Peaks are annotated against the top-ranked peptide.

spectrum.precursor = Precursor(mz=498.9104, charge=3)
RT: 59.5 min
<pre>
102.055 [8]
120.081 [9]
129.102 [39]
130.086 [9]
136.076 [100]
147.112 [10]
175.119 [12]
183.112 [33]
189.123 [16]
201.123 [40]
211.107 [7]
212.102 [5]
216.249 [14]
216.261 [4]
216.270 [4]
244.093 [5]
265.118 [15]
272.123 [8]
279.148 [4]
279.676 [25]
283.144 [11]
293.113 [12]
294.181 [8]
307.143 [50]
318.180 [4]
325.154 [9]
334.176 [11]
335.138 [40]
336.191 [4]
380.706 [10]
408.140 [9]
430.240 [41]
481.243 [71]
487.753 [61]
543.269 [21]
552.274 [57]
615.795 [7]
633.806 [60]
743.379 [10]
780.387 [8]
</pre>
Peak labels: a1 (102.055) | immonium Y (136.076) | y1 (175.119) | a2 (201.123) | b2-H2O (211.107) | YE-CO internal (265.118) | y4^2+ (279.676) | YE internal (293.113) | y6^2+ (380.706) | YED internal (408.140) | y7^2+ (430.240) | y8^2+ (487.753) | y9-H2O^2+ (543.269) | y9^2+ (552.274) | y10^2+ (633.806) | y6-NH3 (743.379)
Candidate: EVYEDVSDRLNR
Match probability: 99%
Molecular formula: C62H99N19O24 | Precursor error: -1.1 ppm | Intensity explained: 56% | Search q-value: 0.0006 | Source protein: Methyl-accepting chemotaxis sensory transducer (NAMH_0226, B9L7P2) | Order not shown by the fragments: E1-V2, S7-D8, R9-N11

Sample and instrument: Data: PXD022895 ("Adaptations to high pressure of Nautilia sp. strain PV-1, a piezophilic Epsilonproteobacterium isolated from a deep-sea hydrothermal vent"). The specimen is from Nautilia sp. PV-1. Sample conditions: strain: PV-1; material: cells; genome: NZ_CP026530. The proteins underwent trypsin digestion. Spectra from Q Exactive HF.